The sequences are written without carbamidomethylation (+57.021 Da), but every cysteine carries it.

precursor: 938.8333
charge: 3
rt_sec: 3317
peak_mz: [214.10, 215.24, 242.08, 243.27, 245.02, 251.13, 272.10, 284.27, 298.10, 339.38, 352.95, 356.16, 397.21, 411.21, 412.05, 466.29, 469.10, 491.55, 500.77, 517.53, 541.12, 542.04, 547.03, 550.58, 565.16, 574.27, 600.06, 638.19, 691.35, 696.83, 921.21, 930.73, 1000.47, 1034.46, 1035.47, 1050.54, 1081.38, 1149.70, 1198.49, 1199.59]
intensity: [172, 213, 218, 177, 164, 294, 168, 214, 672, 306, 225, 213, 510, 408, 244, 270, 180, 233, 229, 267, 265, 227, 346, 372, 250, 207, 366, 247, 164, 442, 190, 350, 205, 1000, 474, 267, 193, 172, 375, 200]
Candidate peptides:
1. QLNIEEGDTVVIASTPIPGQELIYSK - 0.90
Calculated mass: 2813.4699 Da | Share of listed intensity explained: 39% | From protein: Ribonuclease J2 (rnjB, O31760) | Residues: 319-344 | Organism: Bacillus subtilis | Precursor neutral mass: 2813.478 Da | Order not shown by the fragments: Q1-L2, I4-T9, I12-P16, P18-I23, Y24-K26
Marked peaks: 214.10 a2 | 242.08 b2 | 356.16 b3 | 397.21 y3 | 469.10 b4 or y8 2+ | 500.77 b9 2+ | 574.27 y10 2+ | 930.73 b18-H2O 2+ | 1000.47 b9 | 1034.46 y9 | 1035.47 y9 isotope | 1081.38 b10-H2O | 1198.49 b11 | 1199.59 b11 isotope

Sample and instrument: The sample analysed here came from Bacillus subtilis subsp. subtilis NCIB 3610 = ATCC 6051 = DSM 10. The protease used was trypsin. Fragmentation was carried out by HCD. Fragment tolerance: 0.5 m/z.